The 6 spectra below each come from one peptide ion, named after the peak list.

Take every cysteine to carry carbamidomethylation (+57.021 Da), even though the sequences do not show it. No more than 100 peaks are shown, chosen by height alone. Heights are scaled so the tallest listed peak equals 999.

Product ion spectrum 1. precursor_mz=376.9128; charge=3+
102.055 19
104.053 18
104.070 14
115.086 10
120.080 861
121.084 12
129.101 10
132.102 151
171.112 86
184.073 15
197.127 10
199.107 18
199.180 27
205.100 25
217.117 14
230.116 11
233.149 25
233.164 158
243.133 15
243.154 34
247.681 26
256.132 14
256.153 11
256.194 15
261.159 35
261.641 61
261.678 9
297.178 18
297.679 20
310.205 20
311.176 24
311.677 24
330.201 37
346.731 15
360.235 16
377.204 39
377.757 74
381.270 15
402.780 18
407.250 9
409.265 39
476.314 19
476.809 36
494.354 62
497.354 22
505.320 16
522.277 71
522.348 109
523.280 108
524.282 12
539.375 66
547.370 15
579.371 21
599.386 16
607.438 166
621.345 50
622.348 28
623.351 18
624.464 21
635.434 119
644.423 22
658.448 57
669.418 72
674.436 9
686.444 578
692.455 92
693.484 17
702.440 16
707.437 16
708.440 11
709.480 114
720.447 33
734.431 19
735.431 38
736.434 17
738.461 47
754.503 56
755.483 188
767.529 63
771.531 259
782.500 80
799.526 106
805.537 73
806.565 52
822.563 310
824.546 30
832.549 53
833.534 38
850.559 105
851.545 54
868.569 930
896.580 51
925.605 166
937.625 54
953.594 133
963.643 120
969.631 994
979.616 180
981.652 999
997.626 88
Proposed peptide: FLLRRIPTL - 0.99
Intensity explained: 68%
Bonds covered: 8 of 8
Residues whose order the peaks leave open: none
Interpreted peaks: 132.102 (y1) | 233.149 (y2) | 330.201 (y3) | 599.386 (y5) | 755.483 (y6) | 868.569 (y7) | 981.652 (y8) | 261.159 (b2) | 686.444 (b5) | 799.526 (b6) | 896.580 (b7) | 997.626 (b8) | 738.461 (y6-NH3) | 850.559 (y7-H2O) | 851.545 (y7-NH3) | 963.643 (y8-H2O) | 669.418 (b5-NH3) | 782.500 (b6-NH3) | 979.616 (b8-H2O) | 233.164 (a2) | 658.448 (a5) | 771.531 (a6) | 969.631 (a8) | 171.112 (int PT-CO) | 199.107 (int PT) | 539.375 (int LLRR) | 120.080 (imm(F)) | 121.084 (imm(F) isotope)

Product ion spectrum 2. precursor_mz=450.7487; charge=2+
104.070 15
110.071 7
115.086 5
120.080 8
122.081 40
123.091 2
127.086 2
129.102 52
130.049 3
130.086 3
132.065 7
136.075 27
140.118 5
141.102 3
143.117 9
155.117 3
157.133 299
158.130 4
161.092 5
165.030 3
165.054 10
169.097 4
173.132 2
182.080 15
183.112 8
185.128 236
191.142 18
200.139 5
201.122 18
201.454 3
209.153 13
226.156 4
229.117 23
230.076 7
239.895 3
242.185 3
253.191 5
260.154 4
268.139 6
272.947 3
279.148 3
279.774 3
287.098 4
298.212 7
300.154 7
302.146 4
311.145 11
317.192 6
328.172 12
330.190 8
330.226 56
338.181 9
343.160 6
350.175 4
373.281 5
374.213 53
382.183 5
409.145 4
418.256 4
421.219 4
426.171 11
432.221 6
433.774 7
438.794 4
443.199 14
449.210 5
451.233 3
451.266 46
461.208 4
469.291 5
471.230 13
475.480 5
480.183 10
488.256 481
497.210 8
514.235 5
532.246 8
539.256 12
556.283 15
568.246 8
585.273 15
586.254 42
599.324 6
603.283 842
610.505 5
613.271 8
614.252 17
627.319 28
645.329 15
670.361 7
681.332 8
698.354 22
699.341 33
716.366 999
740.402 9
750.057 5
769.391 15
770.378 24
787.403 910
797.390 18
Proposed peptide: IAIDNGRAA - 0.99
Intensity explained: 86%
Bonds covered: 7 of 8
Residues whose order the peaks leave open: none
Interpreted peaks: 161.092 (y2) | 317.192 (y3) | 374.213 (y4) | 488.256 (y5) | 603.283 (y6) | 302.146 (y6++) | 716.366 (y7) | 787.403 (y8) | 185.128 (b2) | 298.212 (b3) | 740.402 (b7) | 471.230 (y5-NH3) | 585.273 (y6-H2O) | 586.254 (y6-NH3) | 698.354 (y7-H2O) | 699.341 (y7-NH3) | 350.175 (y7-NH3++) | 769.391 (y8-H2O) | 770.378 (y8-NH3) | 157.133 (a2) | 201.122 (int ID-CO) | 229.117 (int ID) | 230.076 (int DN) | 287.098 (int DNG) | 300.154 (int AID) | 328.172 (int NGR) | 343.160 (int IDN) | 443.199 (int DNGR)

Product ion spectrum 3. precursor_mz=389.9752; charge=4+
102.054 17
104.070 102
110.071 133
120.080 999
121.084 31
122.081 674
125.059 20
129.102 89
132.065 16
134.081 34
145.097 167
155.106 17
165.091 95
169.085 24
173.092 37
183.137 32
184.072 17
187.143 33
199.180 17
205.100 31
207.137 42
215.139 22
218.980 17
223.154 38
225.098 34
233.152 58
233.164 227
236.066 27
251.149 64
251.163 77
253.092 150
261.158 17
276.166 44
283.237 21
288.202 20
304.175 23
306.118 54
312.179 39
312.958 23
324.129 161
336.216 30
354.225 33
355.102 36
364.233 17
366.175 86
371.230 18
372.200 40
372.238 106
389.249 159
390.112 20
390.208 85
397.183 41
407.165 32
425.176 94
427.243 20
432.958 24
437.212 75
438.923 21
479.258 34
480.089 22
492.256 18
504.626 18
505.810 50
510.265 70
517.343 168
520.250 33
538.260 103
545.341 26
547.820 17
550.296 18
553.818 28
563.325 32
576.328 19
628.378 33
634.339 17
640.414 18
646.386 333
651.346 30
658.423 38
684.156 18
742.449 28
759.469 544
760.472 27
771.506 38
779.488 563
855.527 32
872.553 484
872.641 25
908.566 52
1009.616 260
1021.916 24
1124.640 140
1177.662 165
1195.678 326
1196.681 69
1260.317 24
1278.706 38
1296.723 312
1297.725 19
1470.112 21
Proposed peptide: FITADHLIEKLRT - 0.99
Intensity explained: 61%
Bonds covered: 9 of 12
Residues whose order the peaks leave open: F1-I2, K10-L11, R12-T13
Interpreted peaks: 276.166 (y2) | 517.343 (y4) | 646.386 (y5) | 759.469 (y6) | 872.553 (y7) | 1009.616 (y8) | 1124.640 (y9) | 1195.678 (y10) | 1296.723 (y11) | 261.158 (b2) | 102.054 (y1-H2O) | 628.378 (y5-H2O) | 742.449 (y6-NH3) | 371.230 (y6-H2O++) | 855.527 (y7-NH3) | 553.818 (y9-H2O++) | 1177.662 (y10-H2O) | 1278.706 (y11-H2O) | 233.164 (a2) | 145.097 (int TA-CO) | 173.092 (int TA) | 187.143 (int IT-CO) | 215.139 (int IT) | 223.154 (int HL-CO) | 225.098 (int DH-CO) | 251.149 (int HL) | 253.092 (int DH) | 324.129 (int ADH) | 364.233 (int HLI) | 366.175 (int DHL) | 425.176 (int TADH) | 437.212 (int ADHL) | 479.258 (int DHLI) | 110.071 (imm(H)) | 120.080 (imm(F)) | 121.084 (imm(F) isotope) | 760.472 (y6 isotope) | 1196.681 (y10 isotope) | 1297.725 (y11 isotope)

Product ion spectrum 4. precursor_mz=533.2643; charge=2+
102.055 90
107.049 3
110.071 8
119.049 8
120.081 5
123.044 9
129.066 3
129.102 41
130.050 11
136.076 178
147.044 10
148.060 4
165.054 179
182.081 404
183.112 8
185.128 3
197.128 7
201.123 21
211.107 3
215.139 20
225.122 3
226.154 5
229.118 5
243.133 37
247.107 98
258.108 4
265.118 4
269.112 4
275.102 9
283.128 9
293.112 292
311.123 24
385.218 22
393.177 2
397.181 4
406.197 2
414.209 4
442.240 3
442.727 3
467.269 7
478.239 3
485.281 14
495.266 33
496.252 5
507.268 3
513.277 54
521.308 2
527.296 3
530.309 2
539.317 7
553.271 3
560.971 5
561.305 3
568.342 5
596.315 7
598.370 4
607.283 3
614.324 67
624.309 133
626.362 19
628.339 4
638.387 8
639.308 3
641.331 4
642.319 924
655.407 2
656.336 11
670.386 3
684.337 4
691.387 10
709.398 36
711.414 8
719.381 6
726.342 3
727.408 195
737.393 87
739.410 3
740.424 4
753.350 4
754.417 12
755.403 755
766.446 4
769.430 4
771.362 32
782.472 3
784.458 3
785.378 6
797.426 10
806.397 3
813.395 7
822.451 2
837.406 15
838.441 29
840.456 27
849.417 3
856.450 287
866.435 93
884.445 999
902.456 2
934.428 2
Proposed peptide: EVRGAEIEY - 0.99
Intensity explained: 86%
Bonds covered: 7 of 8
Residues whose order the peaks leave open: E1-V2
Interpreted peaks: 182.081 (y1) | 311.123 (y2) | 837.406 (y7) | 229.118 (b2) | 385.218 (b3) | 442.240 (b4) | 513.277 (b5) | 642.319 (b6) | 755.403 (b7) | 884.445 (b8) | 442.727 (b8++) | 293.112 (y2-H2O) | 406.197 (y3-H2O) | 211.107 (b2-H2O) | 495.266 (b5-H2O) | 496.252 (b5-NH3) | 624.309 (b6-H2O) | 737.393 (b7-H2O) | 866.435 (b8-H2O) | 102.055 (a1) | 201.123 (a2) | 485.281 (a5) | 614.324 (a6) | 727.408 (a7) | 856.450 (a8) | 129.066 (int GA) | 215.139 (int EI-CO) | 225.122 (int EI-H2O) | 243.133 (int EI) | 258.108 (int GAE) | 414.209 (int RGAE) | 136.076 (imm(Y))

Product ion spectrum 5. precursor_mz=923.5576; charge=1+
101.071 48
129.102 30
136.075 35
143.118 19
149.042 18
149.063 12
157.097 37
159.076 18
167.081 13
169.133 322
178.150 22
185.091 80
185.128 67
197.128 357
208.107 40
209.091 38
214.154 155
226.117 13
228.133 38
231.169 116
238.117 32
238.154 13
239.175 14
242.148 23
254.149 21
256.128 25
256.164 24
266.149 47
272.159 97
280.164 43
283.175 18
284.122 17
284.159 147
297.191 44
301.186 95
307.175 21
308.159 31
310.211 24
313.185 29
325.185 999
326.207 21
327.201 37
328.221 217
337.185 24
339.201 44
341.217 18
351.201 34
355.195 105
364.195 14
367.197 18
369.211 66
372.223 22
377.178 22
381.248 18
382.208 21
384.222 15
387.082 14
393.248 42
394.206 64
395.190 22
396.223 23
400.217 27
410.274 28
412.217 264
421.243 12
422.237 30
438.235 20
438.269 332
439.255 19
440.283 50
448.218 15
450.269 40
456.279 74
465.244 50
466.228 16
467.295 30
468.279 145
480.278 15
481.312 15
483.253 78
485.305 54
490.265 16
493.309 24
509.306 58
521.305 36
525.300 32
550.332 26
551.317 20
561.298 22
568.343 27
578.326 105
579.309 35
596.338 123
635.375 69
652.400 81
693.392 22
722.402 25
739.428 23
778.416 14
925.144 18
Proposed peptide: IASPVQPVL - 0.99
Intensity explained: 57%
Bonds covered: 6 of 8
Residues whose order the peaks leave open: I1-A2, V8-L9
Interpreted peaks: 231.169 (y2) | 328.221 (y3) | 456.279 (y4) | 652.400 (y6) | 739.428 (y7) | 185.128 (b2) | 272.159 (b3) | 369.211 (b4) | 468.279 (b5) | 596.338 (b6) | 693.392 (b7) | 310.211 (y3-H2O) | 438.269 (y4-H2O) | 439.255 (y4-NH3) | 635.375 (y6-NH3) | 722.402 (y7-NH3) | 351.201 (b4-H2O) | 450.269 (b5-H2O) | 578.326 (b6-H2O) | 579.309 (b6-NH3) | 341.217 (a4) | 440.283 (a5) | 568.343 (a6) | 238.117 (int ASP-H2O) | 256.128 (int ASP) | 266.149 (int SPV-H2O) | 284.159 (int SPV) | 325.185 (int PVQ) | 355.195 (int ASPV) | 412.217 (int SPVQ) | 422.237 (int PVQP) | 521.305 (int PVQPV) | 101.071 (imm(Q))

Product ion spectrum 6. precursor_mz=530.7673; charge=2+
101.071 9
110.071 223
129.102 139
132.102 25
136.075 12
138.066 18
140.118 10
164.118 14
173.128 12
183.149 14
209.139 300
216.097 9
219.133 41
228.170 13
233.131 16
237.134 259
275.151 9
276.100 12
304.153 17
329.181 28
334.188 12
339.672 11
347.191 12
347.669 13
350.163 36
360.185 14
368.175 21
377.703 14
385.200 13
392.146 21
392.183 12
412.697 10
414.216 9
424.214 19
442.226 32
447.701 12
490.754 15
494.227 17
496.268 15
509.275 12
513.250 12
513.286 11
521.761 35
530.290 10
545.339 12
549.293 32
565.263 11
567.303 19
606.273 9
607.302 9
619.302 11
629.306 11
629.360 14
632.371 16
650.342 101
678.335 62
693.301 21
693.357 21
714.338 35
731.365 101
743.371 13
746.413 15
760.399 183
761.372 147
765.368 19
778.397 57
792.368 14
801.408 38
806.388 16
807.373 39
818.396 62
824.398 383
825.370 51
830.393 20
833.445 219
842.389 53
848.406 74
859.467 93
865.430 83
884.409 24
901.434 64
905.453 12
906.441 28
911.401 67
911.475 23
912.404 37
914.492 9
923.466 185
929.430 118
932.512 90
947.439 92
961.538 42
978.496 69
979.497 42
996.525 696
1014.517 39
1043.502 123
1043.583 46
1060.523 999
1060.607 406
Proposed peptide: HVMKAM(ox)QSL - 0.99
Intensity explained: 52%
Bonds covered: 8 of 8
Residues whose order the peaks leave open: none
Interpreted peaks: 132.102 (y1) | 219.133 (y2) | 347.191 (y3) | 494.227 (y4) | 565.263 (y5) | 693.357 (y6) | 824.398 (y7) | 923.466 (y8) | 237.134 (b2) | 368.175 (b3) | 496.268 (b4) | 567.303 (b5) | 714.338 (b6) | 929.430 (b8) | 329.181 (y3-H2O) | 629.360 (y6-CH4SO) | 760.399 (y7-CH4SO) | 806.388 (y7-H2O) | 807.373 (y7-NH3) | 859.467 (y8-CH4SO) | 905.453 (y8-H2O) | 906.441 (y8-NH3) | 350.163 (b3-H2O) | 549.293 (b5-H2O) | 275.151 (b5-H2O++) | 650.342 (b6-CH4SO) | 778.397 (b7-CH4SO) | 825.370 (b7-NH3) | 865.430 (b8-CH4SO) | 209.139 (a2) | 901.434 (a8) | 521.761 (parent-H2O++) | 1060.523 (parent) | 101.071 (imm(Q)) | 110.071 (imm(H))

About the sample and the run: PMA-differentiated THP-1 cells infected with BCG-GFP; lysis, immunoprecipitation with W6/32 (HLA class I), acid elution, RP-HPLC cleanup into two pooled fractions (odd/even); nanoLC-MS/MS on Orbitrap Fusion Lumos, HCD, searched with no enzyme specificity. There was no protease digestion in this experiment. Spectrometer: Orbitrap Fusion Lumos.